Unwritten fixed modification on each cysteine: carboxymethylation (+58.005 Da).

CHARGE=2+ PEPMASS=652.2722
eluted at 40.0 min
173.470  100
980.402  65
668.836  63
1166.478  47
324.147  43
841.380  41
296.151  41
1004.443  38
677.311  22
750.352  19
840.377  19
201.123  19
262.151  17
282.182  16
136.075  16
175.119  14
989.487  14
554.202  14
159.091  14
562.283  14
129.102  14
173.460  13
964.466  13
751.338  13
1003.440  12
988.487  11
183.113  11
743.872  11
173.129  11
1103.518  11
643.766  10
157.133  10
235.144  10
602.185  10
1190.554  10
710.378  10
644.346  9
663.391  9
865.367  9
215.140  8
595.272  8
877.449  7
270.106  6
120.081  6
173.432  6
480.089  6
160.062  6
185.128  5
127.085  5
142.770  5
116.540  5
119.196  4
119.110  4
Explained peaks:
m/z 159.09: immonium W
m/z 175.12: y1
m/z 262.15: y2
m/z 296.15: a2
m/z 324.15: b2
m/z 554.20: b4
m/z 643.77: precursor-17^2
m/z 750.35: y6
m/z 865.37: y7
m/z 980.40: y8
m/z 1166.48: y9
First choice: HWDDVVCESR
Certainty: near certain
PTMs: only the fixed ones; Elemental formula: C54H78N16O20S; Theoretical neutral mass: 1302.5299 Da; Precursor mass error: -0.0 ppm; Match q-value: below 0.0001; Precursor neutral mass: 1302.530 Da; Order not shown by the fragments: V5-E8

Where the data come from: Sample: Sus scrofa. The study compares the proteomes of decellularized extracellular matrix (dECM) biomaterials from two porcine tissue sources. Native vocal fold tissue, vocal fold dECM, and a commercial small intestinal submucosa dECM were each analysed in six runs. Conditions of this sample: material: vocal fold; treatment: decellularized. Digested with trypsin. The experiment used Orbitrap Fusion as its mass spectrometer.